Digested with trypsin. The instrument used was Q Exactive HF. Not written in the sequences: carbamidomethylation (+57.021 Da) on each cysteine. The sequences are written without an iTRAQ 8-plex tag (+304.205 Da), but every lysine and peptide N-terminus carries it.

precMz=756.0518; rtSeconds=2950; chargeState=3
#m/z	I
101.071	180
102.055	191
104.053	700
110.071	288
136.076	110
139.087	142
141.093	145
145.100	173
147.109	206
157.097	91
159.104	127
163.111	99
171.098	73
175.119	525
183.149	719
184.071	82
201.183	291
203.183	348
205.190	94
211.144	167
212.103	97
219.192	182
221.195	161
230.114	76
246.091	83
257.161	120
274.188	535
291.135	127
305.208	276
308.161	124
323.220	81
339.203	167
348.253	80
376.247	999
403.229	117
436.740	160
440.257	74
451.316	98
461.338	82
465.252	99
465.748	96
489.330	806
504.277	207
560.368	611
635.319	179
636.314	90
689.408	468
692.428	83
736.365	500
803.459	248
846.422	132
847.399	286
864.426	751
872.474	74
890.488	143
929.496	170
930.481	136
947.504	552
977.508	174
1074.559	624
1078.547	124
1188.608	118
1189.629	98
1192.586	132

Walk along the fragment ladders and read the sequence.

At charge 3+, a precursor m/z of 756.0518 gives a neutral mass of 2265.134 Da.

y ladder, read from the C-terminal end, beginning with water plus a proton (19.018):
y1 175.119: +156.101 = R
y2 274.188: +99.069 = V
y3 403.229: +129.041 = E
y4 504.277: +101.048 = T
y5 635.319: +131.042 = M
y6 736.365: +101.046 = T
y7 864.426: +128.061 = Q
y8 977.508: +113.082 = L/I
y9 1074.559: +97.051 = P
y10 1188.608: +114.049 = N
Spacing between the final y ion and MH+: 1077.53 = unidentified residues

b ladder (N-terminus first), start = proton (1.007):
b1 376.247: +375.240 = A with the terminal +304.21
b2 489.330: +113.083 = L/I
b3 560.368: +71.038 = A
b4 689.408: +129.040 = E
b5 803.459: +114.051 = N
b6 890.488: +87.029 = S
b7 947.504: +57.016 = G
b8 1078.547: +131.043 = M
b9 1192.586: +114.039 = N

The matched peptide reads ALAENSGMNPIQTMTEVR and has a calculated mass of 2265.140 Da. Telling L from I takes more than these masses.

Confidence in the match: very high, 99%
Interpreted peaks:
| m/z | ion |
|---|---|
| 101.07 | imm(Q) |
| 102.06 | imm(E) |
| 104.05 | imm(M) |
| 175.12 | y_1 |
| 183.15 | int(PI-CO) |
| 211.14 | int(PI) |
| 212.10 | int(NP) |
| 230.11 | int(QT) |
| 246.09 | int(MN) |
| 257.16 | y_2-NH3 |
| 274.19 | y_2 |
| 339.20 | int(PIQ) |
| 348.25 | a_1 |
| 376.25 | b_1 |
| 403.23 | y_3 |
| 461.34 | a_2 |
| 489.33 | b_2 |
| 504.28 | y_4 |
| 560.37 | b_3 |
| 635.32 | y_5 |
| 689.41 | b_4 |
| 736.37 | y_6 |
| 803.46 | b_5 |
| 846.42 | y_7-H2O |
| 847.40 | y_7-NH3 |
| 864.43 | y_7 |
| 872.47 | b_6-H2O |
| 890.49 | b_6 |
| 929.50 | b_7-H2O |
| 930.48 | b_7-NH3 |
| 947.50 | b_7 |
| 977.51 | y_8 |
| 1074.56 | y_9 |
| 1078.55 | b_8 |
| 1188.61 | y_10 |
| 1192.59 | b_9 |